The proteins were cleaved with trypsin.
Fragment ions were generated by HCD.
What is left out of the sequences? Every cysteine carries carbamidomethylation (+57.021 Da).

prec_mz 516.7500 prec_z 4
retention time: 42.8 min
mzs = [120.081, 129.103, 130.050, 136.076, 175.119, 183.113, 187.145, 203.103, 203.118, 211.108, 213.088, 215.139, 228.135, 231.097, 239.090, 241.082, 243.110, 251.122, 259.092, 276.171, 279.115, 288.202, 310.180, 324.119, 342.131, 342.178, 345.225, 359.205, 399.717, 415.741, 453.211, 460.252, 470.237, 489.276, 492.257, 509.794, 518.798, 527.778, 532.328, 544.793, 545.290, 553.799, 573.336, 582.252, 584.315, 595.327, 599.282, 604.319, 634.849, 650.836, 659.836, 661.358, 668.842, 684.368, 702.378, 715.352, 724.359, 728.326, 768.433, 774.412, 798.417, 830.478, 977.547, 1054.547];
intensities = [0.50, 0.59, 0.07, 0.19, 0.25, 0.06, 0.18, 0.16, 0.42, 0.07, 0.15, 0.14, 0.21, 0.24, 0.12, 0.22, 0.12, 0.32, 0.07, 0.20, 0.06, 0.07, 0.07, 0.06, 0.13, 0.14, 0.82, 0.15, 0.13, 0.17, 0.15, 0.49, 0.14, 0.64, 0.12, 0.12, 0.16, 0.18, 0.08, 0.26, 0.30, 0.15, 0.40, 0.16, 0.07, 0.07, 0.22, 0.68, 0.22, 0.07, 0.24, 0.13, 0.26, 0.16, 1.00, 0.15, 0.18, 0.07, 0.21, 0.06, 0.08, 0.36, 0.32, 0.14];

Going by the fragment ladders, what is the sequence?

Precursor: m/z 516.7500; charge: 4+; neutral mass: 2062.971 Da.

The y ions, taken from the C-terminus, build up from water plus a proton (19.018):
y1 175.119: +156.101 = R
y2 288.202: +113.083 = L/I
y3 345.225: +57.023 = G
y4 460.252: +115.027 = D
y5 573.336: +113.084 = L/I
y6 702.378: +129.042 = E
y7 830.478: +128.100 = K
y8 977.547: +147.069 = F
Beyond the last y ion, up to the whole peptide (MH+): 1086.43 = a stretch that the mass alone does not identify

Start at 1.007 (a proton) and follow the b series from the N-terminus:
b2 228.135: +227.128 = maybe A + R, or L/I + N, or Q + V; order not shown
b3 342.178: +114.043 = N
b4 470.237: +128.059 = Q
b5 599.282: +129.045 = E
b6 728.326: +129.044 = E

Joining the ladders at b 728.326 and y 977.547: 359.11 = a stretch that the mass alone does not identify

These steps get as far as <227.128>NQEE<359.11>FKELDGLR, leaving the gaps open. Leu and Ile weigh the same, so both are written L.

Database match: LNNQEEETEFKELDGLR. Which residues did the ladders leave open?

227.128 Da is LN, whose residues add up to 227.127.
359.11 Da is ETE, whose residues add up to 359.133.
The whole peptide comes to 2062.981 Da, against 2062.971 measured.

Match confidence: probable, 90%
Peak assignments:
* 120.081 = imm(F)
* 175.119 = y1
* 203.103 = internal ET-CO
* 211.108 = b2-NH3
* 213.088 = internal ET-H2O
* 228.135 = b2
* 231.097 = internal ET
* 241.082 = internal EE-H2O
* 243.110 = internal NQ
* 259.092 = internal EE
* 276.171 = internal FK
* 288.202 = y2
* 342.178 = b3
* 345.225 = y3
* 415.741 = y7 2+
* 453.211 = b4-NH3
* 460.252 = y4
* 470.237 = b4
* 489.276 = y8 2+
* 544.793 = y9-H2O 2+
* 545.290 = y9-H2O 2+ isotope
* 553.799 = y9 2+
* 573.336 = y5
* 582.252 = b5-NH3
* 599.282 = b5
* 604.319 = y10 2+
* 659.836 = y11-H2O 2+
* 668.842 = y11 2+
* 684.368 = y6-H2O
* 702.378 = y6
* 724.359 = y12-H2O 2+
* 728.326 = b6
* 830.478 = y7
* 977.547 = y8